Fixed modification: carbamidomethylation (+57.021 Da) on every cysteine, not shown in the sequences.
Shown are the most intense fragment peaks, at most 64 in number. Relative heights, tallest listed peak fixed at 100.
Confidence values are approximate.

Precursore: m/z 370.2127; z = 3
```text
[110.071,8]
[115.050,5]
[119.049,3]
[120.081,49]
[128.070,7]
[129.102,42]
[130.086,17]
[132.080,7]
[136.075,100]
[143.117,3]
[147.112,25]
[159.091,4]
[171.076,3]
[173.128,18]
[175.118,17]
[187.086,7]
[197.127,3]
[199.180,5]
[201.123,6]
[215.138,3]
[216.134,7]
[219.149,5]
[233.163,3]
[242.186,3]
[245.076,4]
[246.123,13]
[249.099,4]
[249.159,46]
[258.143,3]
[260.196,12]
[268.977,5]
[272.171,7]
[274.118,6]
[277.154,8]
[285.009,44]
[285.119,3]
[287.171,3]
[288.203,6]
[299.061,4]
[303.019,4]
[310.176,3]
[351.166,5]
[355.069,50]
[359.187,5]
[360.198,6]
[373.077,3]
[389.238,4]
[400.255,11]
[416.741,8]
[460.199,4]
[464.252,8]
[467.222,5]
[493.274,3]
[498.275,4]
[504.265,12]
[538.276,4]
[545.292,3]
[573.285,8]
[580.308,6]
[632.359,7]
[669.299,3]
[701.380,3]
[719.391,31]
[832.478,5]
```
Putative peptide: LYLSKN(+0.98)Q(+0.98)LK
Estimated confidence: 0.99
Modifications: deamidation on N6 and deamidation on Q7
Elemental formula: C51H85N11O16
Share of listed intensity explained: 47%
Backbone bonds with an ion: 8 of 8
Species: Homo sapiens
Precursor neutral mass: 1107.616 Da
Residues the ladder does not order: none
Assignments: immonium Y 136.075, a2 249.159, y1-H2O 129.102, y6 719.391, y1 147.112, y1-NH3 130.086, y2 260.196, y4 504.265, y7++ 416.741, b2 277.154, y5 632.359, y6++ 360.198, y7 832.478, y3 389.238, internal SKN(+0.98)Q(+0.98) 460.199, y8++ 498.275, y2-H2O 242.186, y6-H2O 701.380

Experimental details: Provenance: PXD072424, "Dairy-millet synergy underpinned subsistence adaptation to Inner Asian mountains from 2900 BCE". Material from Homo sapiens was analysed. Conditions of this sample: material: dental calculus; extract: EDTA demineralization, FASP tryptic digest. Digest: trypsin. Tandem mass spectra were obtained on Q Exactive HF.